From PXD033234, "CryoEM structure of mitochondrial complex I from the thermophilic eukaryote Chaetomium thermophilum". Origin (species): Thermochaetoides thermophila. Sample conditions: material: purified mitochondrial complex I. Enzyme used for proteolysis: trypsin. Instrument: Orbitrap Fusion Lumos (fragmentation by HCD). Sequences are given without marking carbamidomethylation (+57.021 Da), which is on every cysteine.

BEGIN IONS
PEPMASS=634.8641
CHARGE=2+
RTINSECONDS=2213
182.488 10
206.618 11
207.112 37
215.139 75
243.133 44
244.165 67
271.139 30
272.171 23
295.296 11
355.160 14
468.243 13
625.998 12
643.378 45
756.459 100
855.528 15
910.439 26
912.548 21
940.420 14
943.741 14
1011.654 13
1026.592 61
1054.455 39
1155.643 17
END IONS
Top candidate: LENGVLSVNVPK
Assignment confidence: 0.99
PTMs: none | Precursor mass error: +0.0 ppm | Bond coverage: 7 of 11 | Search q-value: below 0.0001
Peak identities: a2 (215.139), b2 (243.133), y2 (244.165), internal-NGV (271.139), y6 (643.378), y7 (756.459), y8 (855.528), y9 (912.548), y10 (1026.592), y11 (1155.643)